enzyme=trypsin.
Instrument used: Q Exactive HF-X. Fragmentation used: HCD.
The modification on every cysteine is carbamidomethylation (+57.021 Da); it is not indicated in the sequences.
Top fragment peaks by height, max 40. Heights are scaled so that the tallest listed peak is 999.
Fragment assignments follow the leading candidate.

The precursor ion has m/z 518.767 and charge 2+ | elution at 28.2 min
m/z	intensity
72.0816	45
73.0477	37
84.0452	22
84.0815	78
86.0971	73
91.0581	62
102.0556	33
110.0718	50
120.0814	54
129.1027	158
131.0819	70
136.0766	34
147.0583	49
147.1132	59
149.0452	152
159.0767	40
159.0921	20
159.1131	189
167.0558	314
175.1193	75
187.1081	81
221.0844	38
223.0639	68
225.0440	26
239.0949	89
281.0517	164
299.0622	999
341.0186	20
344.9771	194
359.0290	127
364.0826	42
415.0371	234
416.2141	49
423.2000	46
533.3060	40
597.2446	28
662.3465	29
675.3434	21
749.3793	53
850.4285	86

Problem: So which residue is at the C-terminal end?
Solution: The residue is arginine (R).

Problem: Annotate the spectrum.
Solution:
  175.1193 y1
  533.3060 y5
  662.3465 y6
  749.3793 y7
  850.4285 y8
  187.1081 b2
  159.1131 a2
  72.0816 imm(V)
  84.0452 imm(E-H2O)
  86.0971 imm(L/I)
  102.0556 imm(E)

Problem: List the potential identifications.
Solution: SVTSESLSAR
Reliability: firm, 99%

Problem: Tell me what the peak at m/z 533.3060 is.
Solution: m/z 533.3060 is y5: the last 5 residues (SLSAR), charge 1+.

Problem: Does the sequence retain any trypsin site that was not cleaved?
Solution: No missed cleavages.